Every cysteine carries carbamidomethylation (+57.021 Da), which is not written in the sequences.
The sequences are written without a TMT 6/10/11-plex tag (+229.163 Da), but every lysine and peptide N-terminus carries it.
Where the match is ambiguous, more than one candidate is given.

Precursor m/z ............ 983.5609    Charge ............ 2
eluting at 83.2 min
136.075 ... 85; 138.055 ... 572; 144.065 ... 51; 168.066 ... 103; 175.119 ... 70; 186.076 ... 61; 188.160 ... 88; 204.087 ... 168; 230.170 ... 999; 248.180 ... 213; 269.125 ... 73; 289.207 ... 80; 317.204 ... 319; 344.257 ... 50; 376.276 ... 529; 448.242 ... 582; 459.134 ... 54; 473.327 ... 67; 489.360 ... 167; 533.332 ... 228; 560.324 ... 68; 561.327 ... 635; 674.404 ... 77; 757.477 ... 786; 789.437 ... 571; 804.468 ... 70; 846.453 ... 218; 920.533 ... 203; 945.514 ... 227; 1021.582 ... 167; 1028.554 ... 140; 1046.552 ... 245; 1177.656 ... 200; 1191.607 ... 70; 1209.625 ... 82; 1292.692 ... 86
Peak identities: y1 (376.276), y2 (489.360), y5 (757.477), y6 (920.533), y7 (1021.582), y9 (1177.656), y10 (1292.692), b1 (317.204), b2 (448.242), b3 (561.327), b4 (674.404), b5 (789.437), b6 (846.453), b7 (945.514), b8 (1046.552), b9 (1209.625), b8-H2O (1028.554), b9-H2O (1191.607), a1 (289.207), a3 (533.332), PGN internal (269.125), imm Y (136.075), whole tag (230.170)
Possible sequences: {"SMIIDGVTYPGNIK": "almost certain"}
Formula: C83[13C]8H150N18[15N]2O25S; Theoretical neutral mass: 1965.1011 Da; Share of listed intensity explained: 81%; Cleavages seen: 11 of 13; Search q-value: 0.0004; Source protein: Inter-alpha-trypsin inhibitor heavy chain 4 (ITIH4, A0ABI7XZM6); Organism: Felis catus; Residues the ladder does not order: P10-N12

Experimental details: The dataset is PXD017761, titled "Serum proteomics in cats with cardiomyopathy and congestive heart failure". The specimen is from Felis catus. Experimental condition: material: serum. Peptides were produced with trypsin as the protease. Note that the instrument was Q Exactive.